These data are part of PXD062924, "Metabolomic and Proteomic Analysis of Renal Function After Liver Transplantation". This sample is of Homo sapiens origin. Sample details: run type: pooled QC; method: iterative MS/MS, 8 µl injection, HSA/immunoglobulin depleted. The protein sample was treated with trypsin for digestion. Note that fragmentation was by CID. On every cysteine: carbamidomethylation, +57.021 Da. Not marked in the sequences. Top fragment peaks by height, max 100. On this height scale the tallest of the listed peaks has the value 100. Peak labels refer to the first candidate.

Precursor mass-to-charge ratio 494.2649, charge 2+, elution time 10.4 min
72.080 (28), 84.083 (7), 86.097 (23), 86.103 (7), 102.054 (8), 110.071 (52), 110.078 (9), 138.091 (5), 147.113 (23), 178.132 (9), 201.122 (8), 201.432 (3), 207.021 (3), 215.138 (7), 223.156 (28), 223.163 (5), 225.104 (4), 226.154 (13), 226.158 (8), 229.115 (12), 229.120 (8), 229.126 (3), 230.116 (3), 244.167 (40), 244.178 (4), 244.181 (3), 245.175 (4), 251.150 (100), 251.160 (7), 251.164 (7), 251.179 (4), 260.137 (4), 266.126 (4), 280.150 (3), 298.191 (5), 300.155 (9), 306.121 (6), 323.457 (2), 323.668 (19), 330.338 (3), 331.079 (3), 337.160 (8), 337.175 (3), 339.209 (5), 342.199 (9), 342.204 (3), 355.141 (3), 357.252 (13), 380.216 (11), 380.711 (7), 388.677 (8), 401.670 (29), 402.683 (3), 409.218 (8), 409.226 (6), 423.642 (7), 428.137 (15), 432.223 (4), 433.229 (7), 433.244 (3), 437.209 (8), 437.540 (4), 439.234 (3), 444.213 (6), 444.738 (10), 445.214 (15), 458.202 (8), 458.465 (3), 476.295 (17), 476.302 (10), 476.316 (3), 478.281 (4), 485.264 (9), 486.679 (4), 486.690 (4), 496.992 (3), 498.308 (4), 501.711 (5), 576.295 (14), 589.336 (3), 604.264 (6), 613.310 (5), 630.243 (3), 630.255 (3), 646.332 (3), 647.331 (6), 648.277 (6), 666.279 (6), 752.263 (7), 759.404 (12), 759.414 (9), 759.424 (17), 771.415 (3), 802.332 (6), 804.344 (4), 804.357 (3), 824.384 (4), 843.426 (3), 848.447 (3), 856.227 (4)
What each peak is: -
Assignment: no reliable match
Precursor neutral mass: 986.515 Da